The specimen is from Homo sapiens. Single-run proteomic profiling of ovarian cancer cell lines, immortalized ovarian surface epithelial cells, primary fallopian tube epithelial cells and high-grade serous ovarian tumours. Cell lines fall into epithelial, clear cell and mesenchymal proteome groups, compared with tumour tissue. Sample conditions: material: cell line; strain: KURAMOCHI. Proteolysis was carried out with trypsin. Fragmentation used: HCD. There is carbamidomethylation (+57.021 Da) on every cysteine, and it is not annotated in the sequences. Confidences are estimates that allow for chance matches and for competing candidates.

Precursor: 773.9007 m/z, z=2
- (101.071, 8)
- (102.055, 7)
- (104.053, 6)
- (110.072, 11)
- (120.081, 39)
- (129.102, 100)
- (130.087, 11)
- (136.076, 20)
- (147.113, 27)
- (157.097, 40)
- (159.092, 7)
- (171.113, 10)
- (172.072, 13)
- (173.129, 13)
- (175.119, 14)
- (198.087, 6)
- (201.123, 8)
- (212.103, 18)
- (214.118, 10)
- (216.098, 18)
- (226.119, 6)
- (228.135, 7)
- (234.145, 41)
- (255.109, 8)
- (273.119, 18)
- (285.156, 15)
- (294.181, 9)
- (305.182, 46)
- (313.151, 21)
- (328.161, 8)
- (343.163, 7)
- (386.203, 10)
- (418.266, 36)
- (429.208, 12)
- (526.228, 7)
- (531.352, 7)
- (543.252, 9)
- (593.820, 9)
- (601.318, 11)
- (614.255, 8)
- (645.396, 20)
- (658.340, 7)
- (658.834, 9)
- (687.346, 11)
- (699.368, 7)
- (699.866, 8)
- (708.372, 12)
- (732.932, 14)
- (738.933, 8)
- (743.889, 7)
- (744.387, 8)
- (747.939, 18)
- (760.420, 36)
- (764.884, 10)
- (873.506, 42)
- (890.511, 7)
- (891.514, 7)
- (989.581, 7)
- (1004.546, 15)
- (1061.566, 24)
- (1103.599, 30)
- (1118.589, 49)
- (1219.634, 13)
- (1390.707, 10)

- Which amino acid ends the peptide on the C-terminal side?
  Lysine, symbol K.

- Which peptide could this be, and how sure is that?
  {"[Carbamyl]-IGNTGGMLDNILASK": "confident, 99%"}

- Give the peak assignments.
  129.10: a(1); 1118.59: y(11); 305.18: y(3); 873.51: y(8); 234.15: y(2); 157.10: b(1); 760.42: y(7); 418.27: y(4); 147.11: y(1); 1061.57: y(10); 645.40: y(6); 273.12: internal GNT; 216.10: internal NT; 1004.55: y(9); 1219.63: y(12); 172.07: internal GN; 429.21: b(4); 601.32: y(12)-H2O++; 130.09: y(1)-NH3; 687.35: y(14)-NH3++; 214.12: b(2); 1390.71: y(14); 543.25: b(6); 658.83: y(13)-NH3++; 255.11: internal GNT-H2O; 328.16: b(3); 526.23: b(6)-NH3; 343.16: internal LDN; 658.34: y(13)-H2O++; 531.35: y(5); 228.14: internal NI; 198.09: internal NT-H2O; 104.05: immonium M

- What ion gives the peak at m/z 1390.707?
  m/z 1390.707 is labelled y(14), which refers to the last 14 residues (GNTGGMLDNILASK), charge 1+.